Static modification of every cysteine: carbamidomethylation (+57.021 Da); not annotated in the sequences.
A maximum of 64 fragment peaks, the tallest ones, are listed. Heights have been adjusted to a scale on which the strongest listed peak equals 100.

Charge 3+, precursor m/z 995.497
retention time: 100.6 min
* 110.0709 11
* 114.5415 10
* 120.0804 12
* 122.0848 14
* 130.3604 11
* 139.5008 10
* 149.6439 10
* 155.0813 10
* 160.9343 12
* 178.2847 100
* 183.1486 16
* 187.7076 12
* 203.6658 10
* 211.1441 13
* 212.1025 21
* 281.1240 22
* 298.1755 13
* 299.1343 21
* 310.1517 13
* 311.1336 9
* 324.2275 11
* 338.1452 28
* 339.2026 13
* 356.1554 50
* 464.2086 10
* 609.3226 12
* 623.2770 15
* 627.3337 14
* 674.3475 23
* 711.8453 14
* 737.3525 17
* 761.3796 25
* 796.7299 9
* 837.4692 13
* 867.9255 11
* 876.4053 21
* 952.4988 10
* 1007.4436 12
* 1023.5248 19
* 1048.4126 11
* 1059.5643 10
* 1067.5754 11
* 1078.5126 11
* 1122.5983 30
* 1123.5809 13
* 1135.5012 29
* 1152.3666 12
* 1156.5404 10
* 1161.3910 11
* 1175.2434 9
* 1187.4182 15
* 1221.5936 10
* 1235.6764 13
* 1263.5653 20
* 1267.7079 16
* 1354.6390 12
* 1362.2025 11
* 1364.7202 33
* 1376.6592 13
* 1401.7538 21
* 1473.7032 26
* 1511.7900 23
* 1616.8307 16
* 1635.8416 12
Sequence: EVMQVLSHVVLEFPLQQMDSPLDSSR
Certainty: very high
Mods: none
Chemical formula: C130H210N34O42S2
Intensity explained: 35%
Order taken from the database: E1-V9, P21-L22, D23-R26
Fragment assignments:
| m/z | ion |
|---|---|
| 110.0709 | imm H |
| 120.0804 | imm F |
| 298.1755 | SPL internal |
| 339.2026 | PLQ internal |
| 464.2086 | y4 |
| 623.2770 | y11-H2O 2+ |
| 674.3475 | y6 |
| 737.3525 | y13 2+ |
| 761.3796 | y7 |
| 876.4053 | y8 |
| 1007.4436 | y9 |
| 1023.5248 | b9 |
| 1122.5983 | b10 |
| 1135.5012 | y10 |
| 1235.6764 | b11 |
| 1263.5653 | y11 |
| 1364.7202 | b12 |
| 1376.6592 | y12 |
| 1473.7032 | y13 |
| 1511.7900 | b13 |

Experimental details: The sample is from Homo sapiens. The study asks how the lysosomal protein TMEM55B coordinates cellular responses to oxidative stress. GFP-tagged TMEM55B (wild type or the PPXY-motif mutant P66A) was immunoprecipitated from U2OS cells treated with or without sodium arsenite, and the interactors and ubiquitination sites of TMEM55B were identified by mass spectrometry. Sample details: strain: U2OS; material: cells; genotype: overexpression of TMEM55B-GFP; extract: GFP immunoprecipitation, gel bands. The digestion used trypsin. Spectra from Orbitrap Fusion Lumos, fragmentation method HCD.